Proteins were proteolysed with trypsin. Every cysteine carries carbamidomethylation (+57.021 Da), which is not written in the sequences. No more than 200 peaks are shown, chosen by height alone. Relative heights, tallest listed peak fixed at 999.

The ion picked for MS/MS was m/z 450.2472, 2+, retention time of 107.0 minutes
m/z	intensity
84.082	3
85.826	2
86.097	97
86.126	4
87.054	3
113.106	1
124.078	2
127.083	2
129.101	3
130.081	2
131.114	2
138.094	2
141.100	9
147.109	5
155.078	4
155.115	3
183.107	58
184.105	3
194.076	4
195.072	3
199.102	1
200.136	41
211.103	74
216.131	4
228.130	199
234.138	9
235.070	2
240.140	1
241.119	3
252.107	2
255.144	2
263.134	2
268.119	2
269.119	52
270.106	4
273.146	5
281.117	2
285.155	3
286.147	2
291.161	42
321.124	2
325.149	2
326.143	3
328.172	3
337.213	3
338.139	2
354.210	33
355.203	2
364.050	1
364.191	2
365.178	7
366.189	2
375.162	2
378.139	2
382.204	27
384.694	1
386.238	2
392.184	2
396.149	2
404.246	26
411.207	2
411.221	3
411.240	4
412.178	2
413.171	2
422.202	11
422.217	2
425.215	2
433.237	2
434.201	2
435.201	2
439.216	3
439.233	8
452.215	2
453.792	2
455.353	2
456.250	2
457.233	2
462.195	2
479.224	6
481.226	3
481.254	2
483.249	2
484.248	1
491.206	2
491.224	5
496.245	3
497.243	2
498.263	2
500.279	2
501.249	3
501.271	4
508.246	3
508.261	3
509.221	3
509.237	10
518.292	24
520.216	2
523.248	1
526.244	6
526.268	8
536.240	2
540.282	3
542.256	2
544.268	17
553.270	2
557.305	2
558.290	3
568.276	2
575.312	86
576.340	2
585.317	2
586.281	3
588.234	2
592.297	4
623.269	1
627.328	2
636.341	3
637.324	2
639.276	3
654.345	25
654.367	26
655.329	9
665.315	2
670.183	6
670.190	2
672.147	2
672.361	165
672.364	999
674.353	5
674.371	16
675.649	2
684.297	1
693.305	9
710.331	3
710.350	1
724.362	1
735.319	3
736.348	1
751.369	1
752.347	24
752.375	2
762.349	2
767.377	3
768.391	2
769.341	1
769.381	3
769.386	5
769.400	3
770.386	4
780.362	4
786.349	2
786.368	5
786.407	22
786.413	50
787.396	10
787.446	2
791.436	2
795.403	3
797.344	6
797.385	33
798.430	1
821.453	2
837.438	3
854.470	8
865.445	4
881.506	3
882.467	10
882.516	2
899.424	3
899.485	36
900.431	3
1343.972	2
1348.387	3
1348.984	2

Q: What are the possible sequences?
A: INPGNIGSK, probability 0.99

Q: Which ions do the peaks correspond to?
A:
| m/z | ion |
|---|---|
| 147.109 | y1 |
| 291.161 | y3 |
| 404.246 | y4 |
| 518.292 | y5 |
| 575.312 | y6 |
| 672.364 | y7 |
| 786.413 | y8 |
| 228.130 | b2 |
| 382.204 | b4 |
| 496.245 | b5 |
| 129.101 | y1-H2O |
| 216.131 | y2-H2O |
| 386.238 | y4-H2O |
| 500.279 | y5-H2O |
| 501.271 | y5-NH3 |
| 557.305 | y6-H2O |
| 558.290 | y6-NH3 |
| 654.367 | y7-H2O |
| 655.329 | y7-NH3 |
| 328.172 | y7-NH3^2+ |
| 768.391 | y8-H2O |
| 769.381 | y8-NH3 |
| 211.103 | b2-NH3 |
| 364.191 | b4-H2O |
| 365.178 | b4-NH3 |
| 479.224 | b5-NH3 |
| 592.297 | b6-NH3 |
| 736.348 | b8-NH3 |
| 200.136 | a2 |
| 354.210 | a4 |
| 899.485 | prec |
| 285.155 | internal GNI |
| 86.097 | Imm-L/I |
| 87.054 | Imm-N |

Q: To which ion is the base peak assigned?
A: For m/z 672.364, the assignment is y7: the last 7 residues (PGNIGSK), charge 1+.

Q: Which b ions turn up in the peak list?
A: b2, b4 and b5.

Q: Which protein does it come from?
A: 4-hydroxy-3-methylbut-2-en-1-yl diphosphate synthase (flavodoxin) (ispG, O25342, Helicobacter pylori), residues 102 to 110.

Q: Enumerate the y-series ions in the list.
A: y1, y3, y4, y5, y6, y7 and y8.